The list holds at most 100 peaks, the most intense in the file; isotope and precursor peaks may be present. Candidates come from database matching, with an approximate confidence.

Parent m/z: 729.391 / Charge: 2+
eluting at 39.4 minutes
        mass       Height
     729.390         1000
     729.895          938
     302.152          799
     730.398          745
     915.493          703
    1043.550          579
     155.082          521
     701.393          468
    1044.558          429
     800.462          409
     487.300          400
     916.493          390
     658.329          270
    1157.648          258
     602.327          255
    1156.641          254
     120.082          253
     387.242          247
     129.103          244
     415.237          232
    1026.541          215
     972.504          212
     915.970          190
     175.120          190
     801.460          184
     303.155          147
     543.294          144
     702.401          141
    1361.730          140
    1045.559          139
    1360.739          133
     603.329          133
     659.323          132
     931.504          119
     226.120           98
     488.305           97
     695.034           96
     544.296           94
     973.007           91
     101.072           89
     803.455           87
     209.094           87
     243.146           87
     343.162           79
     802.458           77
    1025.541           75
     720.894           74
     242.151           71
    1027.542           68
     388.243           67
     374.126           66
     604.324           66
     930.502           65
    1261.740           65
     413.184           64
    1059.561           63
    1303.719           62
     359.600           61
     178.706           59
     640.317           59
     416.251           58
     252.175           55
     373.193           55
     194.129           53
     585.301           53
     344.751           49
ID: PGFLQDVVDAQIR
Confidence: 0.90
Modifications: none | Formula: C65H104N18O20 | Intensity explained: 83% | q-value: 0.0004 | Precursor neutral mass: 1456.767 Da | Termini: one end was not made by the enzyme
Peak identities:
* 729.390 = p 2+
* 729.895 = p 2+ 13C
* 302.152 = b3
* 730.398 = p 2+ 13C2
* 915.493 = y8
* 1043.550 = y9
* 155.082 = b2
* 701.393 = y6
* 1044.558 = y9 13C
* 800.462 = y7
* 487.300 = y4
* 916.493 = y8 13C
* 658.329 = b6
* 1157.648 = y10 13C
* 602.327 = y5
* 1156.641 = y10
* 120.082 = imm. F
* 387.242 = a4
* 415.237 = b4
* 1026.541 = y9-NH3
* 175.120 = y1
* 801.460 = y7 13C
* 303.155 = b3 13C
* 543.294 = b5
* 702.401 = y6 13C
* 1045.559 = y9 13C2
* 1360.739 = y12
* 603.329 = y5 13C
* 488.305 = y4 13C
* 544.296 = b5 13C
* 101.072 = imm. Q
* 343.162 = internal QDV
* 802.458 = y7 13C2
* 1025.541 = y9-H2O
* 720.894 = p-NH3 2+
* 242.151 = internal LQ
* 1027.542 = y9-NH3 13C
* 388.243 = a4 13C
* 1303.719 = y11
* 640.317 = b6-H2O
* 585.301 = y5-NH3

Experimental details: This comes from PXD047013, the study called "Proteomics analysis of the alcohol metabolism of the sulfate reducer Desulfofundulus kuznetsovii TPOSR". Species: Desulfofundulus sp. TPOSR. Sample details: strain: TPOSR (DSM 110707); genome: GCF_011393055.1; material: cells; time: mid-exponential phase. Proteolysis was carried out with trypsin. Acquired on Orbitrap Exploris 480 with HCD.